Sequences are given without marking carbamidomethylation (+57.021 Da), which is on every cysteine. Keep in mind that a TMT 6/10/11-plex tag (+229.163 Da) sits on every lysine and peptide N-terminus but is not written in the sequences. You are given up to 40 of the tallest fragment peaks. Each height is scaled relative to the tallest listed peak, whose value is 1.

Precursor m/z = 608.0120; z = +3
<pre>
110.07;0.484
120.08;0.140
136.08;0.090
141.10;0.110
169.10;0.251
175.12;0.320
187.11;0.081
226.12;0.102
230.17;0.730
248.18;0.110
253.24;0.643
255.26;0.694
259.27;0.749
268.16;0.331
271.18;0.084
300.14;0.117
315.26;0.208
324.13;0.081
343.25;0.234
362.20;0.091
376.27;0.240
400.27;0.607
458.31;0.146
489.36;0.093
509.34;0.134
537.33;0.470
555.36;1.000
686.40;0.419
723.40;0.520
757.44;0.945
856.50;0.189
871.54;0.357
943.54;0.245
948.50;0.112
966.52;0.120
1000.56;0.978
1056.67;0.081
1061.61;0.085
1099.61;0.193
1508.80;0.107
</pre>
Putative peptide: IGHADVGSVAMPAVLR (99%)
Mods: only the fixed ones
Molecular formula: C77[13C]4H137N22[15N]O22S
Explained intensity: 71%
Bonds covered: 12 of 15
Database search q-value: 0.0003
Taxon: Mytilus galloprovincialis
Measured neutral mass: 1821.014 Da
Order not fixed by the main ion series: A4-D5, A13-L15
Interpreted peaks: imm(H) = 110.07, PA-CO internal = 141.10, PA internal = 169.10, y1 = 175.12, SV internal = 187.11, tag ion = 230.17, PAV internal = 268.16, y2-NH3 = 271.18, AMP internal = 300.14, a1 = 315.26, HAD internal = 324.13, b1 = 343.25, b5²⁺ = 362.20, b2 = 400.27, y4 = 458.31, a3 = 509.34, b3 = 537.33, y5 = 555.36, y6 = 686.40, b5 = 723.40, y7 = 757.44, y8 = 856.50, y9 = 943.54, b8-H2O = 948.50, b8 = 966.52, y10 = 1000.56

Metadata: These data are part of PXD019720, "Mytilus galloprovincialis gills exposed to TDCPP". Origin (species): Mytilus galloprovincialis. Recorded for this sample: run type: fraction series; material: gills; mixed conditions: control, solvent control (acetone) and TDCPP 10 µg/L at 7 and 28 days; extract: high pH reversed-phase peptide fraction; fraction: fraction 6. Peptides were generated by digestion with trypsin. These spectra were measured on LTQ Orbitrap Elite.